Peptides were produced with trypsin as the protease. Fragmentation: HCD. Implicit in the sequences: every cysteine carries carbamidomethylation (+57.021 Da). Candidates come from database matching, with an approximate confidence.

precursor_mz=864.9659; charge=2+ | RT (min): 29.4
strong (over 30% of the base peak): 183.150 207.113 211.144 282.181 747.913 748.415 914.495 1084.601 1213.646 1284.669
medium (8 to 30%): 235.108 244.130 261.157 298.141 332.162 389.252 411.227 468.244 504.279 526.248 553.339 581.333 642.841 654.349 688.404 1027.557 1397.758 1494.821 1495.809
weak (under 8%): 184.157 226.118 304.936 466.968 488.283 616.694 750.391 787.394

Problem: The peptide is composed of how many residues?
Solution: Peptide length = 16 residues.

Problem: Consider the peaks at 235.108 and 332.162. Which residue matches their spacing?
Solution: A gap of 97.054 fits proline (P), residue mass 97.053.

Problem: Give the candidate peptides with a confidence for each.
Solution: AYPLAEGLPEAIDKNK (secure, 99%)

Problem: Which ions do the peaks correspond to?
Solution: 183.150: internal-PL-28, 207.113: a2, 211.144: internal-PL, 235.108: b2, 244.130: y2-17, 261.157: y2, 282.181: internal-PLA, 298.141: internal-PEA, 332.162: b3, 389.252: y3, 411.227: internal-PLAE, 468.244: internal-PLAEG, 504.279: y4, 526.248: internal-PEAID, 581.333: internal-PLAEGL, 642.841: y12^2, 654.349: internal-PEAIDK, 688.404: y6, 747.913: y14^2, 748.415: y14^2 isotope, 914.495: y8, 1084.601: y10, 1213.646: y11, 1397.758: y13, 1494.821: y14

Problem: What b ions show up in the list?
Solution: b2 and b3.

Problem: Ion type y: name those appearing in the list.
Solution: y2, y3, y4, y6, y8, y10, y11, y12, y13 and y14.

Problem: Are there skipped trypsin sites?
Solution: Yes; the enzyme missed 1, after K14.